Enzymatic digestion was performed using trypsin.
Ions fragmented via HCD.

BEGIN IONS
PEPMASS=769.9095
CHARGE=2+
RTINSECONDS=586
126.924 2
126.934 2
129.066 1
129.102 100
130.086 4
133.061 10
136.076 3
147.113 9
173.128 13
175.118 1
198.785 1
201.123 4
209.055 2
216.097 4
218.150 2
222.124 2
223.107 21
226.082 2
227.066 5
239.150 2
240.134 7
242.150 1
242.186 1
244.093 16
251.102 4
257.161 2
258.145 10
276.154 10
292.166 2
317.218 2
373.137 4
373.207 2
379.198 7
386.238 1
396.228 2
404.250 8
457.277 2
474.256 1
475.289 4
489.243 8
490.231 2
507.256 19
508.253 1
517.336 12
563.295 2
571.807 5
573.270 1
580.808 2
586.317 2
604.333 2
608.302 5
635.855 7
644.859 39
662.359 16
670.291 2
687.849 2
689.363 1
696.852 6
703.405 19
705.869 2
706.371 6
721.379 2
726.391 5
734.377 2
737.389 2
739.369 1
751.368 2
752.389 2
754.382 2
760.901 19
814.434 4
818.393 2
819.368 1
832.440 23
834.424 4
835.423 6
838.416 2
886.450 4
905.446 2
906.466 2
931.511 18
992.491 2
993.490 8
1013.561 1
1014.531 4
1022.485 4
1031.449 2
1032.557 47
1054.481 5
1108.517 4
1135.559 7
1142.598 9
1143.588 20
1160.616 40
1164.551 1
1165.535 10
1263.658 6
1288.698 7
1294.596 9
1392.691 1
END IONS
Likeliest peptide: SYKQTVEGELKEK
Conf.: 99%
Alternatives: nothing close
Modified residues: none
Calculated mass: 1537.7988 Da
Matched intensity: 74%
Stretches of unproven order: G8-E9
Peaks accounted for: 129.102 -> y1-H2O, 130.086 -> y1-NH3, 136.076 -> immonium Y, 147.113 -> y1, 173.128 -> TV-CO internal, 201.123 -> TV internal, 223.107 -> a2, 242.186 -> LK internal, 251.102 -> b2, 257.161 -> KQ internal, 258.145 -> y2-H2O, 276.154 -> y2, 292.166 -> YK internal, 379.198 -> b3, 386.238 -> y3-H2O, 404.250 -> y3, 457.277 -> KQTV internal, 489.243 -> b4-H2O, 490.231 -> b4-NH3, 507.256 -> b4, 517.336 -> y4, 571.807 -> y10-H2O++, 580.808 -> y10++, 608.302 -> b5, 635.855 -> y11-H2O++, 644.859 -> y11++, 687.849 -> b12-H2O++, 689.363 -> b6-H2O, 696.852 -> b12++, 703.405 -> y6, 726.391 -> y12++, 760.901 -> parent-H2O++, 814.434 -> y7-H2O, 818.393 -> b7-H2O, 832.440 -> y7, 931.511 -> y8, 1022.485 -> b9, 1032.557 -> y9, 1135.559 -> b10, 1142.598 -> y10-H2O, 1143.588 -> y10-NH3, 1160.616 -> y10, 1263.658 -> b11, 1288.698 -> y11, 1392.691 -> b12